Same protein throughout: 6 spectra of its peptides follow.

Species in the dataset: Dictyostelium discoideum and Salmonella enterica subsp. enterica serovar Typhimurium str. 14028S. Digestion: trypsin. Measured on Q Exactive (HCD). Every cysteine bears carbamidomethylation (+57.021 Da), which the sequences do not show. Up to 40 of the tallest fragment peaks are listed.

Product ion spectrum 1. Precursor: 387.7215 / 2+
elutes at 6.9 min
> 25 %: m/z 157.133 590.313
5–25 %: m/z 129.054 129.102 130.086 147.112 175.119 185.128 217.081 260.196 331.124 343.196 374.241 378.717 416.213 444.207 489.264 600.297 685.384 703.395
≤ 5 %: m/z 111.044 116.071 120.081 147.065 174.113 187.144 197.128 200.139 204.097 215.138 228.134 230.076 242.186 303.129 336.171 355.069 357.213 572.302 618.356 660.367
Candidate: ALTDNLK (0.99)
Peak labels: {"129.102": "y1-H2O+", "130.086": "y1-NH3+", "147.112": "y1+", "157.133": "a2+", "185.128": "b2+", "187.144": "internal LT-CO", "197.128": "internal LT-H2O", "200.139": "internal NL-CO", "215.138": "internal LT", "217.081": "internal TD", "228.134": "internal NL", "230.076": "internal DN", "242.186": "y2-H2O+", "260.196": "y2+", "331.124": "internal TDN", "343.196": "y6-H2O++", "357.213": "y3-NH3+", "374.241": "y3+", "378.717": "prec-H2O++", "444.207": "internal LTDN", "489.264": "y4+", "572.302": "y5-H2O+", "590.313": "y5+", "685.384": "y6-H2O+", "703.395": "y6+"}

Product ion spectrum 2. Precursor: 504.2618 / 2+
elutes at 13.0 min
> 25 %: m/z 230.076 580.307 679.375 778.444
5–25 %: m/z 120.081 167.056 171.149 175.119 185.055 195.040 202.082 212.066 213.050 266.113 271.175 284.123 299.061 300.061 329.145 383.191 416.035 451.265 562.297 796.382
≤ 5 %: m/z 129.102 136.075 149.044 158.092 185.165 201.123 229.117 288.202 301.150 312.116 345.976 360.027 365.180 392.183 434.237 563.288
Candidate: DNVVEYLR (0.99)
Peak labels: {"136.075": "Imm-Y", "158.092": "y1-NH3+", "175.119": "y1+", "201.123": "internal VE-CO", "202.082": "a2+", "212.066": "b2-H2O+", "213.050": "b2-NH3+", "229.117": "internal VE", "230.076": "b2+", "271.175": "y2-NH3+", "288.202": "y2+", "301.150": "a3+", "312.116": "b3-NH3+", "329.145": "b3+", "392.183": "internal VEY", "434.237": "y3-NH3+", "451.265": "y3+", "562.297": "y4-H2O+", "580.307": "y4+", "679.375": "y5+", "778.444": "y6+"}

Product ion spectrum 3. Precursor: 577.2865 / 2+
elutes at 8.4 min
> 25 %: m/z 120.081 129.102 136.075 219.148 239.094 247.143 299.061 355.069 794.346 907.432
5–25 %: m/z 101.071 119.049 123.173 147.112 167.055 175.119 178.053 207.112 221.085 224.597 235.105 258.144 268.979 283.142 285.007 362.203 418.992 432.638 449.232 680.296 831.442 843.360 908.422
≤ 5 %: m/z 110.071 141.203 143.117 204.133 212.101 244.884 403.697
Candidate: FVINCASSQK (0.99)
Peak labels: {"101.071": "Imm-Q", "120.081": "Imm-F", "129.102": "y1-H2O+", "147.112": "y1+", "219.148": "a2+", "247.143": "b2+", "258.144": "y2-NH3+", "362.203": "y3+", "449.232": "y4+", "680.296": "y6+", "794.346": "y7+", "907.432": "y8+"}

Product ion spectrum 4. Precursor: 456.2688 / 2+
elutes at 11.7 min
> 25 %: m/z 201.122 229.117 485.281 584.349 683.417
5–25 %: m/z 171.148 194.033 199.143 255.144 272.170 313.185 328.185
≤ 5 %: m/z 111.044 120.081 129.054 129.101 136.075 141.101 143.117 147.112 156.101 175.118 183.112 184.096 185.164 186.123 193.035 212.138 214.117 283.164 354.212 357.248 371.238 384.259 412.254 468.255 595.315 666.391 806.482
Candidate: DIVVNVPR (0.99)
Peak labels: {"171.148": "internal VV-CO", "175.118": "y1+", "186.123": "internal VN-CO", "199.143": "internal VV", "201.122": "a2+", "214.117": "internal VN", "229.117": "b2+", "255.144": "y2-NH3+", "272.170": "y2+", "313.185": "internal VVN", "328.185": "b3+", "354.212": "y3-NH3+", "371.238": "y3+", "412.254": "internal VVNV", "468.255": "y4-NH3+", "485.281": "y4+", "584.349": "y5+", "666.391": "y6-NH3+", "683.417": "y6+"}

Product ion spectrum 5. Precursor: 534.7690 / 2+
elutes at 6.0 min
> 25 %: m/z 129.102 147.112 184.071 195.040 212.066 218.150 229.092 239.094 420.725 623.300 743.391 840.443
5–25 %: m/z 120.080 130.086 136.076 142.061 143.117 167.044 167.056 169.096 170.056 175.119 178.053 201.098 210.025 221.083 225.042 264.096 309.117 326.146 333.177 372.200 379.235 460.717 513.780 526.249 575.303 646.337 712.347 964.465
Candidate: NNPPAIEDAK (0.99)
Peak labels: {"129.102": "y1-H2O+", "130.086": "y1-NH3+", "147.112": "y1+", "169.096": "internal PA", "201.098": "a2+", "212.066": "b2-NH3+", "218.150": "y2+", "229.092": "b2+", "309.117": "b3-NH3+", "326.146": "b3+", "333.177": "y3+", "372.200": "y7++", "379.235": "internal PPAI", "420.725": "y8++", "526.249": "internal PAIED", "575.303": "y5+", "623.300": "internal PPAIED", "646.337": "y6+", "743.391": "y7+", "840.443": "y8+"}

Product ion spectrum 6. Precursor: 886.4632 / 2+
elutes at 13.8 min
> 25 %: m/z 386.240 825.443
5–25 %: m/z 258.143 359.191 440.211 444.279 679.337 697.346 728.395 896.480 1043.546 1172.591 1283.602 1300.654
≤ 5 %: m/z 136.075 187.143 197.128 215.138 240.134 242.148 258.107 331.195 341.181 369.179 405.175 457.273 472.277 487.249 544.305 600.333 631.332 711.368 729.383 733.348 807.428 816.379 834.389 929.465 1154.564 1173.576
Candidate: ITSGLQEFAPPSSAPAAK (0.99)
Peak labels: {"187.143": "a2+", "197.128": "b2-H2O+", "215.138": "b2+", "240.134": "internal APA", "242.148": "internal LQ", "258.107": "internal QE", "258.143": "internal SGL", "331.195": "a4+", "341.181": "b4-H2O+", "359.191": "b4+", "386.240": "y4+", "405.175": "internal QEF", "440.211": "internal PPSSA", "444.279": "a5+", "457.273": "y5+", "472.277": "b5+", "544.305": "y6+", "600.333": "b6+", "631.332": "y7+", "711.368": "b7-H2O+", "728.395": "y8+", "729.383": "b7+", "807.428": "y9-H2O+", "825.443": "y9+", "896.480": "y10+", "929.465": "b9-H2O+", "1043.546": "y11+", "1154.564": "y12-H2O+", "1172.591": "y12+", "1283.602": "y13-NH3+", "1300.654": "y13+"}

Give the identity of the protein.
Uncharacterized protein (DDB_G0273247, Q557C7, Dictyostelium discoideum).